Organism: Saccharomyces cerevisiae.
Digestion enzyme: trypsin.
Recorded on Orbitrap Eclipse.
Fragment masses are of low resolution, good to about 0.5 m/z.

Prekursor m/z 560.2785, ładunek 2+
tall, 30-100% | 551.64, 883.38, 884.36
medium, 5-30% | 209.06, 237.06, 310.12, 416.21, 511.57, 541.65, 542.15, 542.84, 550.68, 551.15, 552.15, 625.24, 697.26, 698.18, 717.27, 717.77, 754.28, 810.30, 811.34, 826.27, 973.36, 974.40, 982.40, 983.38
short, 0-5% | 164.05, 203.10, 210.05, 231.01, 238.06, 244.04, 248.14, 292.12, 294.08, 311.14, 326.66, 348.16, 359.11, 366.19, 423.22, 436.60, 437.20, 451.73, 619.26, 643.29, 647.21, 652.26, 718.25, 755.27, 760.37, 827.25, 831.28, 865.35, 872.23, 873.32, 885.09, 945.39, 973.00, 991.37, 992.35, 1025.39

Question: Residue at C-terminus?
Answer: Residue: lysine (K).

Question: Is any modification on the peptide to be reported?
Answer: No modifications to list.

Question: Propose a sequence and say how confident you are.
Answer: HVEEAMLYK
ID confidence: 99%

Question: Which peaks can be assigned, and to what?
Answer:
- 883.38: y7
- 551.64: precursor-H2O²⁺
- 884.36: y7 isotope
- 982.40: y8
- 810.30: b7
- 237.06: b2
- 973.36: b8
- 209.06: a2
- 983.38: y8 isotope
- 697.26: b6
- 310.12: y2
- 974.40: b8 isotope
- 811.34: b7 isotope
- 754.28: y6
- 625.24: y5
- 348.16: b3-H2O
- 865.35: y7-H2O
- 423.22: y3

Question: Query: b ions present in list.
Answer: b2, b6, b7 and b8.

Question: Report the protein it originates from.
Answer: Putative ATP-dependent RNA helicase YLR419W (YLR419W, Q06698), residues 321 to 329.